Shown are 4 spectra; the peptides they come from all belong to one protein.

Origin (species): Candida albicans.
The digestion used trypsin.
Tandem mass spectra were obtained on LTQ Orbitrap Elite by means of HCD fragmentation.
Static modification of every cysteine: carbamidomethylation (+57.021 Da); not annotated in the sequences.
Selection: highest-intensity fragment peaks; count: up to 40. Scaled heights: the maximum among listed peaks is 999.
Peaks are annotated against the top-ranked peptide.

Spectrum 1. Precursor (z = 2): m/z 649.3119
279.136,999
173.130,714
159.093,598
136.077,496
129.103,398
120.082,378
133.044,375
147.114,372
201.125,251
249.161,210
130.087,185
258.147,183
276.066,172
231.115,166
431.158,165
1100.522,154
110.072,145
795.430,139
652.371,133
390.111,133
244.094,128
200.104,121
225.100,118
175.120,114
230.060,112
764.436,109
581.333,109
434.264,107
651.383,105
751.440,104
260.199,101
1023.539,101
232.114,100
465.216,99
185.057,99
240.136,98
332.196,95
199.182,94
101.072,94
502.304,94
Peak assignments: 147.114: y(1), 260.199: y(2), 434.264: y(4), 581.333: y(5), 795.430: y(7), 276.066: b(2), 390.111: b(3), 129.103: y(1)-H2O, 130.087: y(1)-NH3, 133.044: a(1), 120.082: immonium F
Possible identities:
#1 CDNLDVFSSLK - firm, 99%

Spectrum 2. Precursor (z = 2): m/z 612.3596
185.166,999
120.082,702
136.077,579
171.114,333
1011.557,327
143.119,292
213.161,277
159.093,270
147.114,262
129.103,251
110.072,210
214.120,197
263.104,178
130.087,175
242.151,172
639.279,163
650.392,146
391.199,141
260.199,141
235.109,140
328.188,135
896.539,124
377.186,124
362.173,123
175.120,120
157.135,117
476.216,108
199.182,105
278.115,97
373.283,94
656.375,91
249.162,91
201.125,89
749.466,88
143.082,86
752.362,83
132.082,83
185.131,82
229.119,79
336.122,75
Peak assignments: 147.114: y(1), 260.199: y(2), 373.283: y(3), 650.392: y(5), 749.466: y(6), 1011.557: y(8), 213.161: b(2), 328.188: b(3), 129.103: y(1)-H2O, 130.087: y(1)-NH3, 185.166: a(2), 201.125: int. LD-CO, 214.120: int. VN, 229.119: int. LD, 235.109: int. DF-CO, 263.104: int. DF, 278.115: int. NY, 362.173: int. DFV, 377.186: int. VNY, 391.199: int. NYL, 476.216: int. DFVN, 120.082: immonium F, 136.077: immonium Y
Possible identities:
#1 VLDFVNYLLK - firm, 99%

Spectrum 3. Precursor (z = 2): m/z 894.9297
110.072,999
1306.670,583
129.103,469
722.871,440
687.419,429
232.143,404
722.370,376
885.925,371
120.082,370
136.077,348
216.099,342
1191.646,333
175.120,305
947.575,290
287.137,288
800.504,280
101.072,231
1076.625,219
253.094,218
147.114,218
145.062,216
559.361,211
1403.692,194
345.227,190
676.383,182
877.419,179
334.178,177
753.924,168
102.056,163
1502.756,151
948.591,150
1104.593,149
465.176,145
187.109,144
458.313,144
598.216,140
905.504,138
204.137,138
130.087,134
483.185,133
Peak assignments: 175.120: y(1), 232.143: y(2), 345.227: y(3), 458.313: y(4), 559.361: y(5), 687.419: y(6), 800.504: y(7), 947.575: y(8), 1076.625: y(9), 1191.646: y(10), 1306.670: y(11), 722.370: y(12)^2+, 483.185: b(4), 598.216: b(5), 465.176: b(4)-H2O, 102.056: a(1), 885.925: precursor-H2O^2+, 253.094: int. HD, 101.072: immonium Q, 110.072: immonium H, 120.082: immonium F, 722.871: y(12)^2+ isotope
Possible identities:
#1 ESEHDDEFIQTLIGR - firm, 99%

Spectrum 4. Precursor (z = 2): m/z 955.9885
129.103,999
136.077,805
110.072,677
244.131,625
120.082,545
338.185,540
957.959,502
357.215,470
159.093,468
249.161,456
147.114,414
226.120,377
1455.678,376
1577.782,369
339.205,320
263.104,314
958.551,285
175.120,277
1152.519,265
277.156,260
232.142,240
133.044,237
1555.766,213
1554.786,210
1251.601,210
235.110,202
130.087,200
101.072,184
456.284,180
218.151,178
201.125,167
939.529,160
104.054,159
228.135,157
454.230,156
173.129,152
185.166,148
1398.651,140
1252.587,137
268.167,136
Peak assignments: 147.114: y(1), 218.151: y(2), 1152.519: y(10), 1251.601: y(11), 1398.651: y(12), 1455.678: y(13), 244.131: b(2), 357.215: b(3), 456.284: b(4), 129.103: y(1)-H2O, 130.087: y(1)-NH3, 201.125: y(2)-NH3, 226.120: b(2)-H2O, 339.205: b(3)-H2O, 120.082: immonium F
Possible identities:
#1 DKIVGFVNSDEFNDLAK - good, 90%

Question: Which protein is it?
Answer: Nucleoporin NUP188 (NUP188, A0A1D8PEL3).